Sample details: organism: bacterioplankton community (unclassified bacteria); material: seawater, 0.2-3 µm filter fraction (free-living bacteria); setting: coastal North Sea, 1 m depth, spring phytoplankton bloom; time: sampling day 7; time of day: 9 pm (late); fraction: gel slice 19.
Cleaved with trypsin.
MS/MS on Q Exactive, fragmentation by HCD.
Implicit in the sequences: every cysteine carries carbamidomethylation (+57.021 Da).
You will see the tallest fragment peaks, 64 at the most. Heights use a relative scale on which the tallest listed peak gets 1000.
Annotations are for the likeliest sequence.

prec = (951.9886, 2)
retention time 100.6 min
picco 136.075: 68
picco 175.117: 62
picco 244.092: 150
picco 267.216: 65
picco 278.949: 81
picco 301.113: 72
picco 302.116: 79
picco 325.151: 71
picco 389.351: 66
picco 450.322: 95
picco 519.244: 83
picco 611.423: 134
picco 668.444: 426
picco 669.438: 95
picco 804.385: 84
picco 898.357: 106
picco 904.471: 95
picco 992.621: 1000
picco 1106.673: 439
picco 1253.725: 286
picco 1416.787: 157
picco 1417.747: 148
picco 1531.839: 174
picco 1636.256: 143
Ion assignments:
mz,ion
611.423,y5
668.444,y6 +G
992.621,y9 +PQV
1106.673,y10 +N
1253.725,y11 +F
1416.787,y12 +Y
1531.839,y13 +D
244.092,b2 +NE
301.113,b3 +G
136.075,imm(Y)
Candidates:
1. NEGADYFNPQVGPVILR[Methyl] [uncertain, 45%]
Measured neutral mass: 1901.963 Da